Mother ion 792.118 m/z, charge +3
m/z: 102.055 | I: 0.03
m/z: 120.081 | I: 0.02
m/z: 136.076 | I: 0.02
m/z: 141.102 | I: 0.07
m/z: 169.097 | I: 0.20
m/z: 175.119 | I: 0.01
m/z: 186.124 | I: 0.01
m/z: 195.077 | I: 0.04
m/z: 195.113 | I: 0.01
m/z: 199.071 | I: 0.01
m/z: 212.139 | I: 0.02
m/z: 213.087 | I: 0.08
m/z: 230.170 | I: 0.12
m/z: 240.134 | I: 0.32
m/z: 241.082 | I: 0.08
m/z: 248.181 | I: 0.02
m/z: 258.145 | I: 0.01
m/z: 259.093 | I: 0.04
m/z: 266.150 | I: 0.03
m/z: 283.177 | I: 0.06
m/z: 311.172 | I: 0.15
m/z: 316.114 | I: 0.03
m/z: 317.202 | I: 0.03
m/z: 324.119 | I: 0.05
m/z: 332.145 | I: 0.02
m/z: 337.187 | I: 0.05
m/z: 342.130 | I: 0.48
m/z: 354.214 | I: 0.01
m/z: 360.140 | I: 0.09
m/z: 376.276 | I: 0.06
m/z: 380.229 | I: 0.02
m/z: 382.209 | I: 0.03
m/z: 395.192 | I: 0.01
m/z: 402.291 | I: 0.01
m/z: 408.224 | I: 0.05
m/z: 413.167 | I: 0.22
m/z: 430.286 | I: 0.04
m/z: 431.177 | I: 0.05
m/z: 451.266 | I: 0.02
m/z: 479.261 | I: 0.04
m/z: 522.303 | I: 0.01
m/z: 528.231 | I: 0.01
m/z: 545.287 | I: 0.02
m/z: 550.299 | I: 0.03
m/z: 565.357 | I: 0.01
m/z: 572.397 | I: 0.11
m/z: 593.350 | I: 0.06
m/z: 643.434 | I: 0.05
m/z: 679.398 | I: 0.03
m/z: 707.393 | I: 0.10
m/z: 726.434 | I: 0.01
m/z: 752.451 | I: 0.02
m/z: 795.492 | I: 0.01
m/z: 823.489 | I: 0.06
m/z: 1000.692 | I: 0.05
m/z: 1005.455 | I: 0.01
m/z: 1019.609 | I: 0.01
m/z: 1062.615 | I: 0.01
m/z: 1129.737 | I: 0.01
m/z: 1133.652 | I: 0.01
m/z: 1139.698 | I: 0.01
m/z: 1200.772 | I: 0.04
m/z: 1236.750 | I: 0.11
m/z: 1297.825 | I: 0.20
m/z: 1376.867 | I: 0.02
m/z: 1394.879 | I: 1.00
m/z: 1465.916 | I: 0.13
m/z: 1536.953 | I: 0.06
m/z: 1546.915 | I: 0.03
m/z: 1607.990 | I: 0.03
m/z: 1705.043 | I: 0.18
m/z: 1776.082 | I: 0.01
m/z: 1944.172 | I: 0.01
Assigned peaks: 376.276: y(1)+ +K[TMT6plex], 572.397: y(3)+ +PV, 643.434: y(4)+ +A, 1000.692: y(5)+ +K[TMT6plex], 1129.737: y(6)+ +E, 1200.772: y(7)+ +A, 1297.825: y(8)+ +P, 1394.879: y(9)+ +P, 1465.916: y(10)+ +A, 1536.953: y(11)+ +A, 1607.990: y(12)+ +A, 1705.043: y(13)+ +P, 1776.082: y(14)+ +A, 1944.172: y(16)+ +PA, 259.093: b(2)+ +[Acetyl]-SE, 360.140: b(3)+ +T, 431.177: b(4)+ +A, 528.231: b(5)+ +P, 1376.867: y(9)-H2O+, 795.492: y(12)-H2O++, 241.082: b(2)-H2O+, 342.130: b(3)-H2O+, 413.167: b(4)-H2O+, 102.055: a(1)+, 332.145: a(3)+, 141.102: internal AP-CO, 169.097: internal AP, 195.113: internal PP, 240.134: internal APA, 266.150: internal APP, 311.172: internal APAA, 337.187: internal PAAP, 395.192: internal PPAE, 408.224: internal PAAPA, 479.261: internal PAAPAA, 726.434: internal PAEK[TMT6plex]A, 752.451: internal PPAEK[TMT6plex], 823.489: internal PPAEK[TMT6plex]A, 230.170: whole tag
Possible identities:
* [Acetyl]-SETAPAAPAAAPPAEK[TMT6plex]APVK[TMT6plex] (confidence 99%)
Calculated monoisotopic mass: 2373.3310 Da
Intensity explained: 80%
Backbone bonds with an ion: 17 of 19
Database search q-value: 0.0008
Source protein: Histone H1.2 (H1-2, P16403)
Residues: 2-21
Taxon: Homo sapiens
Measured neutral mass: 2373.332 Da
Residues whose order the peaks leave open: S1-E2, P18-V19

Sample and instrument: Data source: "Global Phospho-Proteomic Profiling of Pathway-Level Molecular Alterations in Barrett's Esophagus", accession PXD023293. Material from Homo sapiens was analysed. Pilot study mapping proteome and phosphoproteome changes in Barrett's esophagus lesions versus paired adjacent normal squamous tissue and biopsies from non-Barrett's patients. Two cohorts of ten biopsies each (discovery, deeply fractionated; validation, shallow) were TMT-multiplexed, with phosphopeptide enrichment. Recorded for this sample: material: esophageal biopsy; multiplexed: Barrett's esophagus, paired adjacent normal and non-Barrett's control biopsies. Proteins were digested with trypsin. Measurements were performed with Q Exactive HF-X as the instrument. The software merged each recognised isotope cluster into one peak at charge 1.